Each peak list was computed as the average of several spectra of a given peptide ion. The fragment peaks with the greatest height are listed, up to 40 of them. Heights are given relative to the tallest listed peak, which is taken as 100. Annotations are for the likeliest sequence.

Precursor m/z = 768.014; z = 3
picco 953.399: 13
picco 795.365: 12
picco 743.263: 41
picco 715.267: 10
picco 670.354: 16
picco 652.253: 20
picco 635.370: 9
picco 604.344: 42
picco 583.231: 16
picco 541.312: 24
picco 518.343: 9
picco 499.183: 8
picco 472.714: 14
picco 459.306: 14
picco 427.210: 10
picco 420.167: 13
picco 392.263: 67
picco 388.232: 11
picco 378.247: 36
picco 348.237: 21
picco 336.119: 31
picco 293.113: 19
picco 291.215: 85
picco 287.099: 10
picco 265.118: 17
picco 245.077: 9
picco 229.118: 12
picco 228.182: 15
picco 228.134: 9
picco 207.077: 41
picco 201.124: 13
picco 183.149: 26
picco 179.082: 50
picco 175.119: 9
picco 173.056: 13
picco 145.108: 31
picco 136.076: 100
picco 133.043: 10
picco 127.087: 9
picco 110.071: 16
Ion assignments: y1 +K(itraq4) at 291.215, y2 +T at 392.263, y4 +PD at 604.344, b2 +(itraq4)-C(cam)D at 420.167, b3 +Y at 583.231, b4 +C(cam) at 743.263, b6 +PI at 953.399, a4 at 715.267, internal-VE-CO at 201.124, internal-VE at 229.118, internal-ED at 245.077, imm(C(cam)) at 133.043, imm(Y) at 136.076, intact tag at 145.108
Possible peptides:
1. (itraq4)-C(cam)DYC(cam)PIVEDLC(cam)EPDTK(itraq4): 0.90
Modifications: an iTRAQ 4-plex tag on the N-terminus, carbamidomethylation on C1, carbamidomethylation on C4, carbamidomethylation on C11 and an iTRAQ 4-plex tag on K16
Calculated monoisotopic mass: 2301.0207 Da
Bond coverage: 7 of 15
Order not shown by the fragments: C1-D2, P5-I6, V7-E12, P13-D14

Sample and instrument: This sample is of Plasmodium falciparum origin. Frag. method: HCD.